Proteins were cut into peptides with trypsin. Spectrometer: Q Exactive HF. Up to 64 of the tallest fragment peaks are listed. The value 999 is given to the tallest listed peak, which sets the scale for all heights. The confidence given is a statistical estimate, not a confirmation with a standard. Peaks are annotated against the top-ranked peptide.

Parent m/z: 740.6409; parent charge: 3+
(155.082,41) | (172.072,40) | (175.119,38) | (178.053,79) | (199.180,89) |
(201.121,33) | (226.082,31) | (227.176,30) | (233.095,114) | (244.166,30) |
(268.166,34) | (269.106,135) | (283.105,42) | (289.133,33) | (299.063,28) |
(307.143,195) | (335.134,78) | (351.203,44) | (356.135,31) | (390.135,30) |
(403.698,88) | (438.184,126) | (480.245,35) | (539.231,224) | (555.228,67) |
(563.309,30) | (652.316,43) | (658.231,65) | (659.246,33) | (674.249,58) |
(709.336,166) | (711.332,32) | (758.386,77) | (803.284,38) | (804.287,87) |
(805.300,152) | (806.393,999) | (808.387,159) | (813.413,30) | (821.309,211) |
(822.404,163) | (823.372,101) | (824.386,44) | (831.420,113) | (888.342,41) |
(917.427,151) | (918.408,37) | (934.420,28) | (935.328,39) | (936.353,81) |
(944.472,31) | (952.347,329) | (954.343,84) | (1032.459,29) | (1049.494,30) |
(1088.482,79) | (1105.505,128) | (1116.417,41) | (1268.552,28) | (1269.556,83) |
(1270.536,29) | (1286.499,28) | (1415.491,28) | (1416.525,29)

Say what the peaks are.
int(PG): 155.082
int(NG): 172.072
int(TM): 233.095
int(PGL): 268.166
b2: 269.106
y2-H2O: 289.133
y2: 307.143
int(YGN): 335.134
b3: 356.135
y7++: 403.698
y3: 438.184
y4: 539.231
y5: 652.316
y6: 709.336
b7-NH3: 804.287
y7: 806.393
b7: 821.309
y8-NH3: 917.427
b8-NH3: 935.328
b8: 952.347
y10-NH3: 1088.482
y10: 1105.505

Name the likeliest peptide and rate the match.
MHSM(ox)NGFMYGNQPGLTMC(cam)K
ID confidence: 0.95
Alternatives: -

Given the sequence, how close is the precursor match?
The deviation from the calculated m/z of 740.6436 is -3.7 ppm.

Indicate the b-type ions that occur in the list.
b2, b3, b7 and b8.